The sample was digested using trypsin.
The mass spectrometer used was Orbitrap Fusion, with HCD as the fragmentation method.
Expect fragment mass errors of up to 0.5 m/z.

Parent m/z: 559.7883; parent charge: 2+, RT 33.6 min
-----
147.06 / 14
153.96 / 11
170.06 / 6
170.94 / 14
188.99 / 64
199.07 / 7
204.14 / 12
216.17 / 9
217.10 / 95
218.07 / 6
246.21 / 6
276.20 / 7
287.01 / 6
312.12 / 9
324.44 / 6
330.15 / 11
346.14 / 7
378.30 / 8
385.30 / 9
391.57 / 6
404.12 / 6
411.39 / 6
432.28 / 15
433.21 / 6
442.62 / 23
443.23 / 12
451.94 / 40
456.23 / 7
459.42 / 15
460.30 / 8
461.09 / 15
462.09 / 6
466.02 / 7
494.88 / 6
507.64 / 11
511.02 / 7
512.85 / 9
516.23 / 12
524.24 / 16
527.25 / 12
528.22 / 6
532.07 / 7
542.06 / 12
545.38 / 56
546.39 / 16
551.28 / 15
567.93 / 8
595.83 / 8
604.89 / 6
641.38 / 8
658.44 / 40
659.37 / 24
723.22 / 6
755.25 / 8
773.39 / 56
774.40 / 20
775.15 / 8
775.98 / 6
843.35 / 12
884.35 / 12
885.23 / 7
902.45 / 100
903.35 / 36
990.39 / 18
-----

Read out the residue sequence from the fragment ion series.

With a charge of 2+, the precursor at m/z 559.7883 amounts to 1117.562 Da as a neutral molecule.

y series, reading in from the C-terminus, initial value water plus a proton (19.018):
y1 147.06: +128.04 = K/Q
y2 276.20: +129.14 = E
y3 432.28: +156.08 = R
y4 545.38: +113.10 = L/I
y5 658.44: +113.06 = L/I
y6 773.39: +114.95 = D
y7 902.45: +129.06 = E
Difference between MH+ and the last y ion: 216.12 = tentatively D + T, or E + S, order unknown

b series read N-terminus first; origin at a proton (1.007):
b2 217.10: +216.09 = tentatively D + T, or E + S, order unknown
b3 346.14: +129.04 = E
b4 461.09: +114.95 = D
b ion 843.35: +382.26 = an unread stretch
Final b -> MH+ less water: 257.21 = tentatively A + W, or C(+57.02) + P, or E + K/Q, or R + T, order unknown

Sequence with mass gaps: [216.09]EDLLRE(K/Q). L is written for L/I.

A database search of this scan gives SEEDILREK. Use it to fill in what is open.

216.09: SE, 216.075 by calculation
Whole peptide: calculated 1117.562 Da, measured 1117.562.

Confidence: 99%
Ions assigned: 147.06 (y1), 276.20 (y2), 432.28 (y3), 545.38 (y4), 658.44 (y5), 330.15 (y5++), 773.39 (y6), 902.45 (y7), 451.94 (y7++), 516.23 (y8++), 217.10 (b2), 346.14 (b3), 461.09 (b4), 843.35 (b7), 527.25 (y4-H2O), 641.38 (y5-NH3), 199.07 (b2-H2O), 188.99 (a2), 462.09 (b4 M+1), 546.39 (y4 M+1), 774.40 (y6 M+1), 903.35 (y7 M+1)